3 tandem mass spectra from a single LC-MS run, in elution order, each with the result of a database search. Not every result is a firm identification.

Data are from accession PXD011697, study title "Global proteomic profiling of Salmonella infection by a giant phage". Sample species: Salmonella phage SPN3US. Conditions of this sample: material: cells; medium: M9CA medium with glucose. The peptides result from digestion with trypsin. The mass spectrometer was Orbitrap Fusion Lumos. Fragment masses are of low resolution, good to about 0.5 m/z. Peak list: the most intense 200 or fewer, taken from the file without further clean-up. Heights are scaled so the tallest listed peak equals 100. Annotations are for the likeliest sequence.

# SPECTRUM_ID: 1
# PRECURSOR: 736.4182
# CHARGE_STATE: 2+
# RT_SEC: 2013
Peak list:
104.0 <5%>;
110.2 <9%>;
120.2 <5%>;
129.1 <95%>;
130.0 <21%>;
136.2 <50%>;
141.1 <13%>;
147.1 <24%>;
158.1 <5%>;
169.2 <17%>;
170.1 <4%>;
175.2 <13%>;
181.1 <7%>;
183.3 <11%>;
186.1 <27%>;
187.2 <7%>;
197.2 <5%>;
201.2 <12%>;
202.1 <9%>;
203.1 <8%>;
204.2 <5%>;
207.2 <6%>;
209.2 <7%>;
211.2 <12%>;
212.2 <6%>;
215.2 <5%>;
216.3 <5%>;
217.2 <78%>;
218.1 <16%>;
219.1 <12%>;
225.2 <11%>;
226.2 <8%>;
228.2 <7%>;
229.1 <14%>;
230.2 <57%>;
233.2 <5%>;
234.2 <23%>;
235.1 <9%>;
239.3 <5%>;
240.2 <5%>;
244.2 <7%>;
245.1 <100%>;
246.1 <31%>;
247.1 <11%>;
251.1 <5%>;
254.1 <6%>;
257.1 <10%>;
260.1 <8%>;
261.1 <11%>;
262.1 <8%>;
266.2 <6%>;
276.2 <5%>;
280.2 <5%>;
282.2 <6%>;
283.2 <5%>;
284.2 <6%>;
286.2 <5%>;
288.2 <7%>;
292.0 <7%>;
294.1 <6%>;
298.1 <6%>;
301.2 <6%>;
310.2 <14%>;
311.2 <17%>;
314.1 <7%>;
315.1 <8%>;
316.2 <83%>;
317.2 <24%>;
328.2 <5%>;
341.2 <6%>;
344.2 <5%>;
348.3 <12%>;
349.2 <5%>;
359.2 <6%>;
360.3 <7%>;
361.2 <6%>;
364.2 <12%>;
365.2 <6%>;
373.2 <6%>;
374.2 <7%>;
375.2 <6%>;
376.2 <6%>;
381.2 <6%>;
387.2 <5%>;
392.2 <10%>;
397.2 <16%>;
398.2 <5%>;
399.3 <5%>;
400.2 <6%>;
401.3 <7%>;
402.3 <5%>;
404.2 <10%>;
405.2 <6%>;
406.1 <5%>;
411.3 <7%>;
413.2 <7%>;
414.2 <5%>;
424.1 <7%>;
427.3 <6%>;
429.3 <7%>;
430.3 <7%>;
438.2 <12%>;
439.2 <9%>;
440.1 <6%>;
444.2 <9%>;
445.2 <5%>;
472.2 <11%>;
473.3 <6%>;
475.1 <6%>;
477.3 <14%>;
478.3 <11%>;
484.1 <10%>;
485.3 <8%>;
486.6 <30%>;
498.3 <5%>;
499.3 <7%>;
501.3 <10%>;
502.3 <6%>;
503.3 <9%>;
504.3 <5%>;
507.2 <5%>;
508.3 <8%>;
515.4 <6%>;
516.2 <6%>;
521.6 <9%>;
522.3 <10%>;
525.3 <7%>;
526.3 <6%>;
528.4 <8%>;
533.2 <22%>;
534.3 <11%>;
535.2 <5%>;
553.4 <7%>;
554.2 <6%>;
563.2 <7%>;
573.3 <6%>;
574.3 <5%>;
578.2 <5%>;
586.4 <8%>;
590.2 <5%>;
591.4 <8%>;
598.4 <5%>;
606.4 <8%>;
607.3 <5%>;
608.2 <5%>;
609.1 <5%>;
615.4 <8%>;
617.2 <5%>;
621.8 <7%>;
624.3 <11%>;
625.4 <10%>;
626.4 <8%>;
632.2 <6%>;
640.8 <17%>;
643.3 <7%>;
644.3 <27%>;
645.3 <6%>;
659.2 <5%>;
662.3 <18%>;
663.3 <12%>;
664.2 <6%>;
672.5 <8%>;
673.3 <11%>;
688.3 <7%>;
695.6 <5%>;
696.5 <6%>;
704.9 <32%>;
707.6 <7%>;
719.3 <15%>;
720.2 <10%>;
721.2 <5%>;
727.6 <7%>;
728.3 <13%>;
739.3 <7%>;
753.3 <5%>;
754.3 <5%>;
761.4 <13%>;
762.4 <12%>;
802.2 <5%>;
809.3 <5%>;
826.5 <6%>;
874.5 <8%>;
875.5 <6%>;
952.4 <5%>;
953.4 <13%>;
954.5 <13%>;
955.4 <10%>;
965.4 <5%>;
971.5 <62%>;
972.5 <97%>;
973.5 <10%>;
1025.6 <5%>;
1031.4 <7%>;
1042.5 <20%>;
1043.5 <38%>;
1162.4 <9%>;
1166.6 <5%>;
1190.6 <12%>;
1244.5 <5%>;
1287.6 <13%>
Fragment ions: y1 +K at 147.1; y2 +S at 234.2; y3 +N at 348.3; y4 +K[Carbamidomethyl] at 533.2; y5 +E at 662.3; y6 +V at 761.4; y7 +L at 874.5; y8 +P at 971.5; y8++ at 486.6; y9 +A at 1042.5; b2 +GK at 186.1; b5 +PFA at 501.3; y1-H2O at 129.1; y8-NH3 at 954.5; b3-NH3 at 266.2; b4-NH3 at 413.2; b5-NH3 at 484.1; a2 at 158.1; y5-H2O or y11++ at 644.3; y8-NH3 isotope at 955.4
Possible identities:
- GKPFAPLVEK[Carbamidomethyl]NSK (0.75)
Precursor neutral mass: 1470.822 Da

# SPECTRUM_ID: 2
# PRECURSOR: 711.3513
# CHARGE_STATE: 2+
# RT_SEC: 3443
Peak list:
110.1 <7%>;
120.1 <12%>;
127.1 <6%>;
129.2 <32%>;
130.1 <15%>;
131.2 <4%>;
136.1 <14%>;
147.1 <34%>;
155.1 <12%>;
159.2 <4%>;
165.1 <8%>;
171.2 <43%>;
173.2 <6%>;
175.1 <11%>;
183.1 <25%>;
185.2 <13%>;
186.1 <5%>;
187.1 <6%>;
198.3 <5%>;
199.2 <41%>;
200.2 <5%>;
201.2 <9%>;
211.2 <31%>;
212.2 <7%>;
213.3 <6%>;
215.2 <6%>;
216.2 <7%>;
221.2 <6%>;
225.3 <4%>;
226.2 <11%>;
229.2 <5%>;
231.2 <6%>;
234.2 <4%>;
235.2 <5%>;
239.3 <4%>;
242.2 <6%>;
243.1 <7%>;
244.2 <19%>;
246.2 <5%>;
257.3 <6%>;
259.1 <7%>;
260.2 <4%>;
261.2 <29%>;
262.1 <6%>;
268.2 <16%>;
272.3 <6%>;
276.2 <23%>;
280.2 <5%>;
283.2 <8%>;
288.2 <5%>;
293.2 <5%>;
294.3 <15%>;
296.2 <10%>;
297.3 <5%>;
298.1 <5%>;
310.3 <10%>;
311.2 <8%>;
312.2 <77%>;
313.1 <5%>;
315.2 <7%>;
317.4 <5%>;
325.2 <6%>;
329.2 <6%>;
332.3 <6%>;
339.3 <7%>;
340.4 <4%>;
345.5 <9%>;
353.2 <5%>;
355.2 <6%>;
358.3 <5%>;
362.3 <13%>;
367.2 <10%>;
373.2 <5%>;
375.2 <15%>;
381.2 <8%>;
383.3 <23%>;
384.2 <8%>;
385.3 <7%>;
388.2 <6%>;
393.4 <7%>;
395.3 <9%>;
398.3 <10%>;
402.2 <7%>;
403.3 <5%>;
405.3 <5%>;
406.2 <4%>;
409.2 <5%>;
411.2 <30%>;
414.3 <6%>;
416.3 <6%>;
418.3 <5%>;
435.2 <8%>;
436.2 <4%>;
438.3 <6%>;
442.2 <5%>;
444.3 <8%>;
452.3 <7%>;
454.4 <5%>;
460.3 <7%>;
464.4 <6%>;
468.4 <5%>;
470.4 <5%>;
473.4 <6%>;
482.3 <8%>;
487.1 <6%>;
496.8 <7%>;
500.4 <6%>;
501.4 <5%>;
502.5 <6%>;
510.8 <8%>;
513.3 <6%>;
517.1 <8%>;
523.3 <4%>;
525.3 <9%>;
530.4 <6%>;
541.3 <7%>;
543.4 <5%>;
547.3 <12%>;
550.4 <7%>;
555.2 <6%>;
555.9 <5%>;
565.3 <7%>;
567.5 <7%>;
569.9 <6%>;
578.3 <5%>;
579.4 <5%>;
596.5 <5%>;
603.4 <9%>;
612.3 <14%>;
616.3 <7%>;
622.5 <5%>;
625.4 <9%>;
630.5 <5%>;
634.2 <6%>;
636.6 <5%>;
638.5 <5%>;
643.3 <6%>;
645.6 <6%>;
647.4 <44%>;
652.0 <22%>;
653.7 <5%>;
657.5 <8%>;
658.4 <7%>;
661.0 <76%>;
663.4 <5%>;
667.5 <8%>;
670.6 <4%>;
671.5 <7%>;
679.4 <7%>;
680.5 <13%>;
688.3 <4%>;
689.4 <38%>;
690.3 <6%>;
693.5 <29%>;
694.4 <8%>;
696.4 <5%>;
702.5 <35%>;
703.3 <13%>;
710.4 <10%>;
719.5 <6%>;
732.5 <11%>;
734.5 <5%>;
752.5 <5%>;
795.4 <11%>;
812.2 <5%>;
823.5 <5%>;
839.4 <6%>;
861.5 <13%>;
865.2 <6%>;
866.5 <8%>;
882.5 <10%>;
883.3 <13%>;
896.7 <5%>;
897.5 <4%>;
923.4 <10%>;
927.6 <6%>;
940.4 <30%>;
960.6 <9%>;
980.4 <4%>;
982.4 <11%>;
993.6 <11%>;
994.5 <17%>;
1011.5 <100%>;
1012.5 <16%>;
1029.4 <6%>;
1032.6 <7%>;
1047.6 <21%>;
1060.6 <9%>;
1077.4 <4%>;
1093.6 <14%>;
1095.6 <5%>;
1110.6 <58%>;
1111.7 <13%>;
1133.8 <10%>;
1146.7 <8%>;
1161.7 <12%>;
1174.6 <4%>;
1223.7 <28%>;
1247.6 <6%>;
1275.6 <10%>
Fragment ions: y1 +K at 147.1; y2 +N at 261.2; y3 +T at 362.3; y4 +Y at 525.3; y5 +Y at 688.3; y6 +E[Cation:Na] at 839.4; y7 +T at 940.4; y8 +A at 1011.5; y9 +V at 1110.6; y10 +L at 1223.7; y10++ at 612.3; y11++ +P at 661.0; b2 +TP at 199.2; b3 +L at 312.2; b4 +V at 411.2; b5 +A at 482.3; b7 +TE[Cation:Na] at 734.5; b9 +YY at 1060.6; b11 +TN at 1275.6; y1-H2O at 129.2; y2-H2O at 243.1; y2-NH3 at 244.2; y7-NH3 at 923.4; y8-NH3 at 994.5; b3-H2O at 294.3; b5-H2O at 464.4; b6-H2O at 565.3; a2 at 171.2; a4 at 383.3; precursor-H2O++ at 702.5; immonium Y at 136.1; y8 isotope at 1012.5; y9 isotope at 1111.7
Possible identities:
- TPLVATEYYTNK with a sodium ion in place of a proton (+21.982 Da) (unlocalised) (0.90)
Organism: Salmonella phage; Precursor neutral mass: 1420.688 Da

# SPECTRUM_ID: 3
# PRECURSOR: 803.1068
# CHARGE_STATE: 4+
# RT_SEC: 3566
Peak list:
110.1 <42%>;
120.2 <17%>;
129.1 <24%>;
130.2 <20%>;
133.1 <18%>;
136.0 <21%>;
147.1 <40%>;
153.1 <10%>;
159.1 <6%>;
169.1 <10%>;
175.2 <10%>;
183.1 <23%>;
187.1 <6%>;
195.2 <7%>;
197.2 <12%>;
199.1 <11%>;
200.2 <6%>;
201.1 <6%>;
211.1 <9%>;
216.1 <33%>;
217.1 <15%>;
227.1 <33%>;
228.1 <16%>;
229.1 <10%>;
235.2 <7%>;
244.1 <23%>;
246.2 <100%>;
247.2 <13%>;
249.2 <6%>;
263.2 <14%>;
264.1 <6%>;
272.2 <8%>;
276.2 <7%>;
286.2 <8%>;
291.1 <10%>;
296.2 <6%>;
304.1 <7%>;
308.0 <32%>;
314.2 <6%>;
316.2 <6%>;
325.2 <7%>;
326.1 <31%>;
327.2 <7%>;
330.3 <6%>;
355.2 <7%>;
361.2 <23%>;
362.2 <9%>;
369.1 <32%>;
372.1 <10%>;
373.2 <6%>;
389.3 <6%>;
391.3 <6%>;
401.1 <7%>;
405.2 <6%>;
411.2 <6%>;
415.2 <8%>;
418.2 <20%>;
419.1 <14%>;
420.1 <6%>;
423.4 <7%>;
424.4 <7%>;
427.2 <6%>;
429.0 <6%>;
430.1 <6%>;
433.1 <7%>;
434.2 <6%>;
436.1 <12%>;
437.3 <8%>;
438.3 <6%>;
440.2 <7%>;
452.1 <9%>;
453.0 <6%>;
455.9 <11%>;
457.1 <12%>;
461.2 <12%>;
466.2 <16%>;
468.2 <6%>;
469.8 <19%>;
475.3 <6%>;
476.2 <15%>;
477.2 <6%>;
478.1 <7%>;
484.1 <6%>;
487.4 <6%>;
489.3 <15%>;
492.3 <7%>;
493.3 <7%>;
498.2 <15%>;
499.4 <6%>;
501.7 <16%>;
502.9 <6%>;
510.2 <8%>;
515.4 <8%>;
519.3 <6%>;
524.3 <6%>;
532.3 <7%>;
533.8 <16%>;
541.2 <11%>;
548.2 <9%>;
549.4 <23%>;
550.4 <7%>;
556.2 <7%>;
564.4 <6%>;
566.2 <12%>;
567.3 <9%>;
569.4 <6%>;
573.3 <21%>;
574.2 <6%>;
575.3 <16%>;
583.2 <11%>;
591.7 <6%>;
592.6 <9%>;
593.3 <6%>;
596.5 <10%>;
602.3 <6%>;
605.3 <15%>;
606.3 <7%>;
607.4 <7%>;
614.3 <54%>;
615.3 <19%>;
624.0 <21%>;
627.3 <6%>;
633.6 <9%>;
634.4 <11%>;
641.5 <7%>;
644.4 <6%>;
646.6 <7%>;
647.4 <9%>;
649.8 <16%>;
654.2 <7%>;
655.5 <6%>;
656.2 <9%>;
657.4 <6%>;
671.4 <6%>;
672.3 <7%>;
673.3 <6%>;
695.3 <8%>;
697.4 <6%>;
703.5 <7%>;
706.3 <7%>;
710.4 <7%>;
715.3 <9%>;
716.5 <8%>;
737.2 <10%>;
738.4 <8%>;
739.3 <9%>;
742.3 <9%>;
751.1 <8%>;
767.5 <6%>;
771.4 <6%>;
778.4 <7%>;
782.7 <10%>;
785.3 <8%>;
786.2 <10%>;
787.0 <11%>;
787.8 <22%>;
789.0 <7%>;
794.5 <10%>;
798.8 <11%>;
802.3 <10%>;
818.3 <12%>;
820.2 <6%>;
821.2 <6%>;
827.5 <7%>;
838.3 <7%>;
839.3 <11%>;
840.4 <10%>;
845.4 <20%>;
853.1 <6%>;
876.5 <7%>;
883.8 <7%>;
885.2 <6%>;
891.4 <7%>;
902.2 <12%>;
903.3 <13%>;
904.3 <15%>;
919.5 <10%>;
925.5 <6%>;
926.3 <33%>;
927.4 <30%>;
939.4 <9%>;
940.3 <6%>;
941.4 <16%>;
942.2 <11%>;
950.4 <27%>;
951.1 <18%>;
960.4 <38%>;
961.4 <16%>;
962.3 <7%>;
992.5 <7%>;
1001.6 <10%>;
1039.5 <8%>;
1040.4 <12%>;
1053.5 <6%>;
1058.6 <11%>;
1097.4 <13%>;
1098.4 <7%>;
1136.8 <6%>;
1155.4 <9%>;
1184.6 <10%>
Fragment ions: y1 +K at 147.1; y2 +V at 246.2; y3 +D at 361.2; y4 +G at 418.2; y6 +PV at 614.3; y7 +T at 715.3; y10 +GTS at 960.4; y12 +SH at 1184.6; y15++ +YLN at 787.8; y16++ +D at 845.4; y17++ +I at 902.2; y20++ +DTP at 1058.6; b3 +C[Carbamidomethyl]M[Dioxidation]Q at 452.1; b4 +M at 583.2; b5 +A at 654.2; b7++ +M[Oxidation]H at 469.8; b8++ +G at 498.2; b10++ +VD at 605.3; b14++ at 818.3; y1-H2O at 129.1; y8-NH3 at 785.3; y18++ or b26+++ at 950.4; immonium H at 110.1; immonium Y at 136.0; y6 isotope at 615.3; y10 isotope at 961.4
Possible identities:
- C[Carbamidomethyl]M[Dioxidation]QMAM[Oxidation]HGVDTPIDYLNSHGTSTPVGDVK (0.80)
- C[Carbamidomethyl]MQM[Dioxidation]AM[Oxidation]HGVDTPIDYLNSHGTSTPVGDVK (0.05)
Localization is not certain.
Precursor neutral mass: 3208.398 Da